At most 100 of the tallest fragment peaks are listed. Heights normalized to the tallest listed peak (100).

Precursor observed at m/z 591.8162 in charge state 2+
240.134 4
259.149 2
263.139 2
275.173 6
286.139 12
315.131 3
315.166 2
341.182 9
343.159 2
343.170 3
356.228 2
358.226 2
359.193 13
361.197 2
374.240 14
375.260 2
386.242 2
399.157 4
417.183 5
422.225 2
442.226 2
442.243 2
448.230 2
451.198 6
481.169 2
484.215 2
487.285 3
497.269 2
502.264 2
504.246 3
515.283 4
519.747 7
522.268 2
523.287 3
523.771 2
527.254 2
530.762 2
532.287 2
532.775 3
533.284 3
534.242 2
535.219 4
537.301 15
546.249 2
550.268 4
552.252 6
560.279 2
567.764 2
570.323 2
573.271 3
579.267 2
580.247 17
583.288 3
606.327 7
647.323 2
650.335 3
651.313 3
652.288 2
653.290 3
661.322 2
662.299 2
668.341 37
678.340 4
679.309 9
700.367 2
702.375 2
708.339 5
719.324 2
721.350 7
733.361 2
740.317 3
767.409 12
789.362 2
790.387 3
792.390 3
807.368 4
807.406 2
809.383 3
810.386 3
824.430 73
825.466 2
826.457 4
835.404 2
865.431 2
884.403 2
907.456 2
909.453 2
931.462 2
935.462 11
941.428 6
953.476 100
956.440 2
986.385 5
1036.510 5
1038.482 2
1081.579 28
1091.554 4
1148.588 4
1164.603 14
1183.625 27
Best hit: TKEGVMYVGAK, high, 99%
Modified residues: none; Theoretical neutral mass: 1181.6114 Da; Error: +5.4 ppm; Cleavages seen: 9 of 10; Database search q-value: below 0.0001; Source protein: Gamma-synuclein (SNCG, O76070); Protein positions: 33-43; Precursor neutral mass: 1181.618 Da; Order taken from the database: G9-A10
Explained peaks: 263.139 [int(YV)], 275.173 [y3], 286.139 [int(EGV)], 315.166 [int(KEG)], 341.182 [b3-H2O], 356.228 [y4-H2O], 359.193 [b3], 374.240 [y4], 417.183 [int(EGVM)], 451.198 [int(GVMY)], 487.285 [a5], 497.269 [b5-H2O], 515.283 [b5], 532.287 [y10-H2O(2+)], 532.775 [y10-NH3(2+)], 537.301 [y5], 651.313 [y6-NH3], 668.341 [y6], 767.409 [y7], 807.406 [y8-NH3], 809.383 [b7], 810.386 [b7 13C], 824.430 [y8], 935.462 [y9-H2O], 953.476 [y9], 1036.510 [b10], 1081.579 [y10]

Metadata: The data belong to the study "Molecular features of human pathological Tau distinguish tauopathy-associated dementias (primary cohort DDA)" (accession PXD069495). In terms of species, the sample is from Homo sapiens. Recorded for this sample: material: cerebral cortex; clinical group: Alzheimer disease; extract: sarkosyl-insoluble fraction. Cleaved with trypsin. Instrument: timsTOF Pro.